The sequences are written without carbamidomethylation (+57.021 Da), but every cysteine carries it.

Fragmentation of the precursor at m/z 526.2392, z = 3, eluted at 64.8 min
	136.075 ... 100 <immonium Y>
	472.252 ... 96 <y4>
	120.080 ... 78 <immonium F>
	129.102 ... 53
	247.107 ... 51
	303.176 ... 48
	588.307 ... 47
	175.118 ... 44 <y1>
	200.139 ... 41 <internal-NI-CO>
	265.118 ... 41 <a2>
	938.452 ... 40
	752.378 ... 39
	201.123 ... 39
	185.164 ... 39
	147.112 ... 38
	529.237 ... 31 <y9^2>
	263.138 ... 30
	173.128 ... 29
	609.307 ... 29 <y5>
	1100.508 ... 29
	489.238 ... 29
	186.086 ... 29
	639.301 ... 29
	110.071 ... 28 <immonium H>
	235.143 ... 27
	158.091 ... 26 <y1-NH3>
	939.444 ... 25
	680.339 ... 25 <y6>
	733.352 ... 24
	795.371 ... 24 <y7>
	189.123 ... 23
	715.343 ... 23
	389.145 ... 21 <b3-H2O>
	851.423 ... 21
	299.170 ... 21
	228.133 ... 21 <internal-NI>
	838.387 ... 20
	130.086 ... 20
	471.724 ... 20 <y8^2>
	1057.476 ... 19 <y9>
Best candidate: EYNIDFDAHPAER
Estimated probability: 0.99
Molecular formula: C69H97N19O24 | Mass error: +0.2 ppm | Backbone bonds with an ion: 7 of 12 | Observed mass: 1575.696 Da | Residues whose order the peaks leave open: E1-I4, P10-E12

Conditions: Experimental condition: organism: bacterioplankton community (unclassified bacteria); material: seawater, 0.2-3 µm filter fraction (free-living bacteria); setting: coastal North Sea, 1 m depth, spring phytoplankton bloom; time: sampling day 7; time of day: 9 pm (late); fraction: gel slice 19. Proteins were proteolysed with trypsin. Mass spectrometer: Q Exactive. Fragmentation method: HCD.